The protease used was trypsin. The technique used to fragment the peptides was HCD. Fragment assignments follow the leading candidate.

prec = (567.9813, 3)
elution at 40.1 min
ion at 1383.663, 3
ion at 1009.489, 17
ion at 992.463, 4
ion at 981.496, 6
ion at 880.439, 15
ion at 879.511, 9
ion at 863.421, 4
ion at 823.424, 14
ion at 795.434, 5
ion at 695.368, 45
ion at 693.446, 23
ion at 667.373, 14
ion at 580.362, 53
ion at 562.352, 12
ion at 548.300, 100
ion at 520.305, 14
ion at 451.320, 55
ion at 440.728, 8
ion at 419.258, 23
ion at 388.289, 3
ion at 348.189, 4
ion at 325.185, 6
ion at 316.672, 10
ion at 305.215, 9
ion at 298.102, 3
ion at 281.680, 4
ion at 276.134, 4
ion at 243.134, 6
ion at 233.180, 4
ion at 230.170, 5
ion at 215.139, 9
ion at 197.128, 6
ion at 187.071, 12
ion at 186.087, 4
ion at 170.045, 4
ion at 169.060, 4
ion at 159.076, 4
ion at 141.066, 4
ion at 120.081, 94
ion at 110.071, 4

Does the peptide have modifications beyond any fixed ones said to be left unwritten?
Yes, specifically a TMTpro tag on the N-terminus and a TMTpro tag on K9.

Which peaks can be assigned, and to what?
ion	m/z
b2	548.300
imm. F	120.081
y1	451.320
y2	580.362
b3	695.368
b1	419.258
y3	693.446
b6	1009.489
b4	823.424
a2	520.305
a3	667.373
y2-H2O	562.352
internal GE	187.071
y5	879.511
internal EL-CO	215.139
whole tag	305.215
a6	981.496
internal EL	243.134
a4	795.434
internal QG	186.087
y2-H2O++	281.680
b5-NH3	863.421
internal GE-CO	159.076
b6-NH3	992.463
internal GE-H2O	169.060
internal FQ	276.134

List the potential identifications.
1. (+304.21)-NEFQGELEK(+304.21), confident, 99%

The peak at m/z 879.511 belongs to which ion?
What appears at m/z 879.511 is y5, namely the last 5 residues (GELEK), charge 1+.

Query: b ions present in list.
b1, b2, b3, b4 and b6.

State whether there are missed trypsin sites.
None were missed.

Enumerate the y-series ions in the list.
y1, y2, y3 and y5.